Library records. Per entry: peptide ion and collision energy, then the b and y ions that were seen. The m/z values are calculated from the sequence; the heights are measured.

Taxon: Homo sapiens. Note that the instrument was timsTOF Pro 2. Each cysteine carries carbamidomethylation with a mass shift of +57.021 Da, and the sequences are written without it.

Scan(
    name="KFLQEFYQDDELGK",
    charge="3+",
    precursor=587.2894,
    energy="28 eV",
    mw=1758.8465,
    Mz=[317.218, 517.313, 561.288, 622.278, 646.356, 676.315, 793.424, 804.373, 807.378, 956.488, 967.437],
    height=[27, 3, 29, 34, 100, 36, 35, 30, 26, 20, 20],
    ann=["y3", "b4", "y5", "y10++", "b5", "y6", "b6", "y7", "b13++", "b7", "y8"]
)

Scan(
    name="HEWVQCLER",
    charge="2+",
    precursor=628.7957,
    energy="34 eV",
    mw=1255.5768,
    Mz=[267.109, 417.246, 577.276, 705.335, 804.403, 990.483, 1082.472, 1119.525],
    height=[64, 79, 47, 100, 73, 50, 55, 40],
    ann=["b2", "y3", "y4", "y5", "y6", "y7", "b8", "y8"]
)

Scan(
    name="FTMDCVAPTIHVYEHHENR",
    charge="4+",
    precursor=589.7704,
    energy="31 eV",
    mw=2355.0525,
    Mz=[249.123, 418.204, 492.718, 495.191, 542.252, 555.263, 610.781, 655.221, 667.323, 692.322, 717.847, 754.290, 766.374, 801.892, 821.365, 851.426, 984.428, 988.955, 1083.497, 1220.556],
    height=[4, 53, 23, 26, 41, 54, 47, 34, 46, 32, 51, 36, 51, 100, 30, 52, 20, 22, 33, 22],
    ann=["b2", "y3", "y7++", "b4", "y8++", "y4", "y9++", "b5", "y10++", "y5", "y11++", "b6", "y12++", "y13++", "y6", "y14++", "y7", "y16++", "y8", "y9"]
)

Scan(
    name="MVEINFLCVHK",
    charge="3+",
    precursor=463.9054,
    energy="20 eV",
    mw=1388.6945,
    Mz=[231.116, 284.172, 360.159, 402.215, 459.237, 473.243, 515.779, 543.271, 580.300, 587.286, 629.834, 656.355, 734.354, 803.423, 917.466, 1030.550],
    height=[29, 46, 26, 29, 35, 16, 35, 39, 42, 20, 100, 52, 19, 19, 28, 35],
    ann=["b2", "y2", "b3", "y6++", "y7++", "b4", "y8++", "y4", "y9++", "b5", "y10++", "y5", "b6", "y6", "y7", "y8"]
)